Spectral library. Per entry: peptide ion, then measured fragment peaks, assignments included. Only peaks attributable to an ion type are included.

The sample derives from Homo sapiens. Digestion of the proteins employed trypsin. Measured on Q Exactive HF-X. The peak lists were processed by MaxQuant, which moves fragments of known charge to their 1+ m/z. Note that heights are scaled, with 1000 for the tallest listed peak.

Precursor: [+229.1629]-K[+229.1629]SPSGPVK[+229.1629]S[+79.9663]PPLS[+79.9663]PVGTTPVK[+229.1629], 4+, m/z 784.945
1537.9709 | 1000 "b9-H3PO4"; 572.3984 | 913 "y3"
230.1708 | 378 "cleaved tag"; 376.2766 | 369 "y1"
831.5162 | 221 "y6"; 1635.0248 | 201 "b10-H3PO4"
1468.9498 | 136 "b8"; 673.4484 | 131 "y4"
475.3453 | 121 "y2"; 1845.1625 | 104 "b12-H3PO4"
169.1339 | 99 "internal-PV-CO"; 915.5687 | 99 "b5"
1403.8502 | 98 "y12-H3PO4"; 1027.6385 | 87 "y8"
1083.6949 | 75 "a7"; 587.4294 | 66 "b1"
1111.6907 | 60 "b7"; 774.4949 | 53 "y5"
674.4620 | 53 "b2"; 195.1133 | 49 "internal-PP"
155.0818 | 44 "internal-GP"; 858.5479 | 44 "b4"
1440.9529 | 42 "a8"; 646.4667 | 41 "a2"
2208.2842 | 41 "b15-H3PO4"; 197.1289 | 40 "internal-PV"
930.5849 | 38 "y7"; 167.0819 | 37 "internal-SP-H2O"
185.0925 | 32 "internal-SP"; 167.1183 | 30 "internal-PP-CO"
559.4344 | 28 "a1"; 337.2265 | 27 "y4++"
1732.0787 | 26 "b11-H3PO4"; 1096.6573 | 25 "y9-H3PO4"
254.1498 | 22 "internal-GPV"; 1943.1360 | 22 "b12"
242.1141 | 22 "internal-PSG"; 386.2606 | 21 "b3++"
Probability: 99%

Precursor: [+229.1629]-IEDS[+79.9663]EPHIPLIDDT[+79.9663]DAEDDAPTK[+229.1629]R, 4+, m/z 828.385
785.3905 | 1000 "b5-H3PO4"; 1019.5022 | 848 "b7-H3PO4"
801.5166 | 793 "y5"; 1982.9940 | 633 "y16-H3PO4"
110.0715 | 448 "immonium H"; 207.1246 | 342 "internal-PH-CO"
882.4427 | 340 "b6-H3PO4"; 1231.6514 | 334 "y9"
211.1447 | 323 "internal-IP"; 1544.7440 | 265 "y12-H3PO4"
183.1497 | 261 "internal-IP-CO"; 916.5432 | 244 "y6"
1117.4794 | 196 "b7"; 1772.8549 | 191 "y14-H3PO4"
235.1196 | 187 "internal-PH"; 1659.7712 | 177 "y13-H3PO4"
230.1709 | 172 "cleaved tag"; 1429.7168 | 170 "y11-H3PO4"
175.1194 | 154 "y1"; 1089.4845 | 141 "a7"
587.3253 | 131 "b3"; 1346.6803 | 119 "y10"
656.3480 | 116 "b4-H3PO4"; 730.4795 | 101 "y4"
1031.5721 | 93 "y7"; 1885.9399 | 91 "y15-H3PO4"
1132.5885 | 84 "b8-H3PO4"; 439.2561 | 81 "internal-PLID"
201.1239 | 80 "internal-ID-CO"; 2080.9712 | 61 "y16"
343.2552 | 59 "b1"; 472.2977 | 54 "b2"
102.0551 | 52 "immonium E"; 324.2290 | 49 "internal-IPL"
169.0976 | 43 "internal-AP"; 1160.6144 | 40 "y8"
883.3689 | 37 "b5"; 229.1190 | 37 "internal-ID"
713.4529 | 36 "y4-NH3"; 141.1026 | 32 "internal-AP-CO"
348.2036 | 30 "internal-PHI"; 201.0875 | 27 "internal-AE"
554.2847 | 26 "internal-PLIDD"
Probability: 99%

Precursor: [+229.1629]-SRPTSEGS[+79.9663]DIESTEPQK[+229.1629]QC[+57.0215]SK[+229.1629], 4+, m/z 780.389
1128.5514 | 1000 "b9-H3PO4"; 1333.7698 | 960 "y7"
230.1708 | 395 "cleaved tag"; 1370.6785 | 242 "b11-H3PO4"
1013.5238 | 233 "b8-H3PO4"; 1650.8928 | 224 "y10"
1687.8021 | 181 "b14-H3PO4"; 1779.9368 | 161 "y11"
1893.0208 | 143 "y12"; 623.3397 | 136 "y3"
3118.5344 | 134 "prec"; 887.4804 | 133 "b6"
1108.6581 | 126 "y5"; 1241.6359 | 114 "b10-H3PO4"
463.3088 | 95 "y2"; 1457.7102 | 93 "b12-H3PO4"
859.4855 | 91 "a6"; 1462.8134 | 89 "y8"
1563.8617 | 88 "y9"; 376.2766 | 83 "y1"
944.5025 | 57 "b7"; 1444.8015 | 55 "y8-H2O"
1761.9207 | 53 "y11-H2O"; 102.0551 | 49 "immonium E"
1226.5291 | 47 "b9"; 1316.7454 | 45 "y7-NH3"
473.3053 | 43 "b2"; 2008.0474 | 43 "y13"
870.4547 | 41 "b6-NH3"; 226.1192 | 41 "internal-PQ"
237.1559 | 39 "b2++"; 583.3780 | 37 "internal-PQK[+229.1629]"
730.4422 | 35 "a5"; 1236.7177 | 33 "y6"
758.4370 | 33 "b5"; 2134.0918 | 32 "y15-H3PO4"
456.2783 | 32 "b2-NH3"; 741.4120 | 29 "b5-NH3"
654.3806 | 29 "b4-NH3"; 734.3732 | 29 "y4-NH3"
1632.8783 | 26 "y10-H2O"; 671.4052 | 21 "b4"
1219.6914 | 20 "y6-NH3"; 2270.1719 | 19 "b17-H3PO4"
Probability: 90%
Runners-up: [+229.1629]-SRPTSEGSDIES[+79.9663]TEPQK[+229.1629]QC[+57.0215]SK[+229.1629] 5%